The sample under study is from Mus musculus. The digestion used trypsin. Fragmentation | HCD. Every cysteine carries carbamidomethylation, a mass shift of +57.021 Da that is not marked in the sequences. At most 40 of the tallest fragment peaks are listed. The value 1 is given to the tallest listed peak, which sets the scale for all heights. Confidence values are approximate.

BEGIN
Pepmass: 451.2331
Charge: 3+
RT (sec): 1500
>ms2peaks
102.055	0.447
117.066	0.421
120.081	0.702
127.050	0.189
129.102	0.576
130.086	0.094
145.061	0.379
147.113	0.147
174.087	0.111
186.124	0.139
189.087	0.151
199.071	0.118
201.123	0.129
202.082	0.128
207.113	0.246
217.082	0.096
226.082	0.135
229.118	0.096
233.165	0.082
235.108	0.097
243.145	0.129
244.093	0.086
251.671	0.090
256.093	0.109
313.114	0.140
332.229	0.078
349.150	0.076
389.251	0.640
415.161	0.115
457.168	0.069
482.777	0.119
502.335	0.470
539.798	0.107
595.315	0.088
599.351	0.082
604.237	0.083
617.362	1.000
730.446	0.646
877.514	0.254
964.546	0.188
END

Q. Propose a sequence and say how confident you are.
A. GSENSFIDLGGKK
How sure: 99%

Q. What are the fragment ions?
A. imm(E) (102.055) | a2 (117.066) | imm(F) (120.081) | b2-H2O (127.050) | y1-H2O (129.102) | y1-NH3 (130.086) | b2 (145.061) | y1 (147.113) | int. NS-CO (174.087) | int. GK (186.124) | int. SE-CO (189.087) | int. SE-H2O (199.071) | int. ID-CO (201.123) | int. NS (202.082) | int. SF-CO (207.113) | int. SE (217.082) | int. EN-H2O (226.082) | int. ID (229.118) | int. SF (235.108) | int. GGK (243.145) | int. EN (244.093) | y5^2+ (251.671) | b3-H2O (256.093) | y3 (332.229) | int. NSF (349.150) | y4 (389.251) | b5-H2O (457.168) | y9^2+ (482.777) | y5 (502.335) | y10^2+ (539.798) | y11-H2O^2+ (595.315) | y6-H2O (599.351) | b6-H2O (604.237) | y6 (617.362) | y7 (730.446) | y8 (877.514) | y9 (964.546)